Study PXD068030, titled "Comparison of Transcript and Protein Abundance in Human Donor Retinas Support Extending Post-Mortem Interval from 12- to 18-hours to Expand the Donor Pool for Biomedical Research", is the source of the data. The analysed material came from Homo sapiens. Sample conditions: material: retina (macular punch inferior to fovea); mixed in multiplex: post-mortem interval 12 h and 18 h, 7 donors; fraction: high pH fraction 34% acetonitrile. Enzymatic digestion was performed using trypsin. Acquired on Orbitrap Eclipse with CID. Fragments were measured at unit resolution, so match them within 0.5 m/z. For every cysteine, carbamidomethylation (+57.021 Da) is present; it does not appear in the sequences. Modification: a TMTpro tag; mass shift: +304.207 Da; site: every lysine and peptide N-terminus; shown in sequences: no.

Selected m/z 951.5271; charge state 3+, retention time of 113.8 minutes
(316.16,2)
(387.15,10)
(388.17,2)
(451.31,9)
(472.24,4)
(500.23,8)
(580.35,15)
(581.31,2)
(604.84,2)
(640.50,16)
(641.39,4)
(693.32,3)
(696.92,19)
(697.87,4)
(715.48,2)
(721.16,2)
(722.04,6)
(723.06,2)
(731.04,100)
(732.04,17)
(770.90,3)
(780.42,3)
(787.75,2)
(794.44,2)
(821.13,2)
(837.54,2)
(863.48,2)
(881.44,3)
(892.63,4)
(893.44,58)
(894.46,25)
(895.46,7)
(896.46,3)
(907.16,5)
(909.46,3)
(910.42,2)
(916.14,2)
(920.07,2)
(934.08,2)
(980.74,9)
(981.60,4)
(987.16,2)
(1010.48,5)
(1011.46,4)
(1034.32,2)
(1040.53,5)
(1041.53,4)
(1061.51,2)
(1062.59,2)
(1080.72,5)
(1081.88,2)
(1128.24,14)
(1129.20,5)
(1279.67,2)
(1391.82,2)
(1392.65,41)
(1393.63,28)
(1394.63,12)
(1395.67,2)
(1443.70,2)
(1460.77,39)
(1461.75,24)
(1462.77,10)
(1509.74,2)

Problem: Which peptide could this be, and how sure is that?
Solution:
- ICMAIPAM[+15.9949]AIPPLIMDTLEK - 99%

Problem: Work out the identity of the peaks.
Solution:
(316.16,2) n/a
(387.15,10) n/a
(388.17,2) n/a
(451.31,9) y1
(472.24,4) n/a
(500.23,8) n/a
(580.35,15) y2
(581.31,2) y2 iso1
(604.84,2) n/a
(640.50,16) b9^2+
(641.39,4) n/a
(693.32,3) y3
(696.92,19) b10^2+
(697.87,4) n/a
(715.48,2) n/a
(721.16,2) n/a
(722.04,6) n/a
(723.06,2) n/a
(731.04,100) y10^2+
(732.04,17) n/a
(770.90,3) n/a
(780.42,3) b4
(787.75,2) n/a
(794.44,2) y4
(821.13,2) n/a
(837.54,2) n/a
(863.48,2) n/a
(881.44,3) n/a
(892.63,4) n/a
(893.44,58) b5
(894.46,25) b5 iso1
(895.46,7) n/a
(896.46,3) n/a
(907.16,5) b14^2+
(909.46,3) y5
(910.42,2) n/a
(916.14,2) n/a
(920.07,2) n/a
(934.08,2) n/a
(980.74,9) y15^2+
(981.60,4) n/a
(987.16,2) n/a
(1010.48,5) n/a
(1011.46,4) n/a
(1034.32,2) n/a
(1040.53,5) y6
(1041.53,4) n/a
(1061.51,2) b7
(1062.59,2) n/a
(1080.72,5) b17^2+
(1081.88,2) n/a
(1128.24,14) b18-H2O^2+
(1129.20,5) n/a
(1279.67,2) b9
(1391.82,2) n/a
(1392.65,41) b10
(1393.63,28) b10 iso1
(1394.63,12) n/a
(1395.67,2) n/a
(1443.70,2) n/a
(1460.77,39) y10
(1461.75,24) y10 iso1
(1462.77,10) n/a
(1509.74,2) n/a

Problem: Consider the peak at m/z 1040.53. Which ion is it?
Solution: What appears at m/z 1040.53 is y6, namely the last 6 residues (MDTLEK), charge 1+.

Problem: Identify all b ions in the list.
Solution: b4, b5, b7, b9, b10, b14 and b17.

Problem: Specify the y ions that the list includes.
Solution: y1, y2, y3, y4, y5, y6, y10 and y15.